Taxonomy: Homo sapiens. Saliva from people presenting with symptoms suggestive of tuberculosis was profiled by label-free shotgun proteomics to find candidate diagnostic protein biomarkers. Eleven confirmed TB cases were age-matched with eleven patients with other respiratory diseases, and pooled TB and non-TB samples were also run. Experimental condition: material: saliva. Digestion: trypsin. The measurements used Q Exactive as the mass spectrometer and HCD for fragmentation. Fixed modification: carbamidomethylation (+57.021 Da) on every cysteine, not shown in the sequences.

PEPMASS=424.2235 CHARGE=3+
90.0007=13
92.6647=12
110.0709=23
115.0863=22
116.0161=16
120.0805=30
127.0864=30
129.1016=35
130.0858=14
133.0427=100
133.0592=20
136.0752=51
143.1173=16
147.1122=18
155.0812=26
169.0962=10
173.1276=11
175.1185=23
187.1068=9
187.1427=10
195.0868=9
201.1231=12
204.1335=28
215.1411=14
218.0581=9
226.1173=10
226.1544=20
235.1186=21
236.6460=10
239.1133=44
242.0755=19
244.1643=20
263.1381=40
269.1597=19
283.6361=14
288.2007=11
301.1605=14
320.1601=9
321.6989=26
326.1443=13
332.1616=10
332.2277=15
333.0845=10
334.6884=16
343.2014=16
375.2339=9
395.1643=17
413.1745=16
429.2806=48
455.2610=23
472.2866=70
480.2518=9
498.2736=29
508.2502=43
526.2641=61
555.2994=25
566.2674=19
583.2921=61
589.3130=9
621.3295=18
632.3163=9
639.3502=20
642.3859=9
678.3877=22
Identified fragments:
  147.1122 y1 +K
  204.1335 y2 +G
  375.2339 y3 +K[Carbamyl]
  472.2866 y4 +P
  236.6460 y4(2+)
  632.3163 y5 +C
  239.1133 b2 +TH
  326.1443 b3 +S
  413.1745 b4 +S
  526.2641 b5 +L
  639.3502 b6 +L
  129.1016 y1-H2O
  130.0858 y1-NH3
  187.1068 y2-NH3
  455.2610 y4-NH3
  395.1643 b4-H2O
  508.2502 b5-H2O
  621.3295 b6-H2O
  110.0709 Imm-H
  133.0427 Imm-C(cam)
Peptide matches:
#1 THSSLLCPK[Carbamyl]GK (confidence 90%)
PTMs: carbamylation on K9
Elemental formula: C53H91N17O17S
Theoretical neutral mass: 1269.6500 Da
Backbone bonds with an ion: 9 of 10
Protein's organism: Homo sapiens
Order not shown by the fragments: T1-H2